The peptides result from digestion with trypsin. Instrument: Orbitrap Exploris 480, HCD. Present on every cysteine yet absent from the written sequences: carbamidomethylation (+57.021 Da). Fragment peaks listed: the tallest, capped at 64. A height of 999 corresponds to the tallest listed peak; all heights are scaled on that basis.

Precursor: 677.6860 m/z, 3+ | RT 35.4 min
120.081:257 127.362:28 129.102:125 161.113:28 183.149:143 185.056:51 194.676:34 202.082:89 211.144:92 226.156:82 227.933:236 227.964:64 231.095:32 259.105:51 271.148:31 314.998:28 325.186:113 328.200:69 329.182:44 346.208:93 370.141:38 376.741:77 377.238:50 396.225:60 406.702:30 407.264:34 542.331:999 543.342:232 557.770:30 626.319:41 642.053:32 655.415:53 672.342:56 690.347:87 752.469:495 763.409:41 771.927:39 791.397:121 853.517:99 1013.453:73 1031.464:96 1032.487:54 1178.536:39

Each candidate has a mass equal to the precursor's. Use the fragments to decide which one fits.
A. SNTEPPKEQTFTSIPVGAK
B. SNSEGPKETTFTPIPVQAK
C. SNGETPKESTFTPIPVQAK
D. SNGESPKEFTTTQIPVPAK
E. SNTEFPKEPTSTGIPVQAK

C (SNGETPKESTFTPIPVQAK). Compare the matched b and y ions: 1 for A, 9 for B, 11 for C, 6 for D and 4 for E.

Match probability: 0.99
Labelled peaks: 120.081 imm(F); 129.102 y1-H2O+; 183.149 int(PI-CO); 185.056 b2-NH3+; 202.082 b2+; 211.144 int(PI); 226.156 int(PK); 259.105 b3+; 325.186 int(PVQ); 328.200 y3-H2O+; 329.182 y3-NH3+; 346.208 y3+; 370.141 b4-H2O+; 376.741 y7++; 396.225 int(PVQA); 407.264 int(PIPV); 542.331 y5+; 655.415 y6+; 690.347 int(PKESTF); 752.469 y7+; 763.409 y14-NH3++; 771.927 y14++; 853.517 y8+; 1013.453 b10-H2O+; 1031.464 b10+; 1178.536 b11+